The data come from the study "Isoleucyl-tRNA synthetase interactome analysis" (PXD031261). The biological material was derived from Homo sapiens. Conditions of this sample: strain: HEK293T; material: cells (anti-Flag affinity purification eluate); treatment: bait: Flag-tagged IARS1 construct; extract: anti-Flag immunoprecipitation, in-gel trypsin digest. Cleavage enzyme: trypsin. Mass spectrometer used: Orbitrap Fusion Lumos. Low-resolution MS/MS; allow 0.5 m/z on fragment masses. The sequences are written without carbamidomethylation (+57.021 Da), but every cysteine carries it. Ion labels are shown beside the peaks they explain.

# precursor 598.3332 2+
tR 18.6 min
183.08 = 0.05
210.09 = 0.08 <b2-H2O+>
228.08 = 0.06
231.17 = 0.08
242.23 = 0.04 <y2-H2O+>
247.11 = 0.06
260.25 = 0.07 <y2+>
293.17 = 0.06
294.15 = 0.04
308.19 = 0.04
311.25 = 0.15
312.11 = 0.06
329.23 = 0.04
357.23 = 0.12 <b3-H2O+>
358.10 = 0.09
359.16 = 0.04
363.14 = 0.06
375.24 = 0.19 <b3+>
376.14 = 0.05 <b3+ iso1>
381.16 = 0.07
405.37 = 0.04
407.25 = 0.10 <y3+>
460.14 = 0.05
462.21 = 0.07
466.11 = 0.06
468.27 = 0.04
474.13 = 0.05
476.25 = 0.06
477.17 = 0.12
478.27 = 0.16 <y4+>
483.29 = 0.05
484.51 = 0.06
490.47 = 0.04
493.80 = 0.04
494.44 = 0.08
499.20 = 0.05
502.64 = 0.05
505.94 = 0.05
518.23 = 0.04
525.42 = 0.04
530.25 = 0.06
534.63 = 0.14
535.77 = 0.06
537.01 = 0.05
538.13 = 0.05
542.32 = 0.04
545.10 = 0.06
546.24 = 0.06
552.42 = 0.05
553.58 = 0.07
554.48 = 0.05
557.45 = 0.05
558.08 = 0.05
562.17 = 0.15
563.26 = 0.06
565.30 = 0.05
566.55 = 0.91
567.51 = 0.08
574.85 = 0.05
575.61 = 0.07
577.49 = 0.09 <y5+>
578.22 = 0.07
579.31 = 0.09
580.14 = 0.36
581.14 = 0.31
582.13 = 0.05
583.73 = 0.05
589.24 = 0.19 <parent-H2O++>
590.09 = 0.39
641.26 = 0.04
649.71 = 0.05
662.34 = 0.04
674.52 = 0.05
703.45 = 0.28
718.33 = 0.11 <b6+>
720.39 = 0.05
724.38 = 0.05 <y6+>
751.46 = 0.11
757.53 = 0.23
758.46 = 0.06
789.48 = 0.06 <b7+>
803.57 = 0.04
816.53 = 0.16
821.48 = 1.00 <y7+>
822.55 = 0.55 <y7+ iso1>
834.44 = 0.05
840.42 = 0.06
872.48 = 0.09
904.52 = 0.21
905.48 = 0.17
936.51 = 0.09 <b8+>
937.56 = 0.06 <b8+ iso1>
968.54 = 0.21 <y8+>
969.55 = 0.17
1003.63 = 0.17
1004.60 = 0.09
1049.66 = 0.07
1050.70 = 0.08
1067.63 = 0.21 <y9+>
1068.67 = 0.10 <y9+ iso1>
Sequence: KVM[Oxidation]PFVAM[Oxidation]IK - very high
Modified residues: oxidation on M3 and oxidation on M8
Calculated monoisotopic mass: 1194.6505 Da
Precursor error: +1.1 ppm
Explained intensity: 32%
Backbone bonds with an ion: 8 of 9
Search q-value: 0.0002
Protein's organism: Homo sapiens
Order not fixed by the main ion series: I9-K10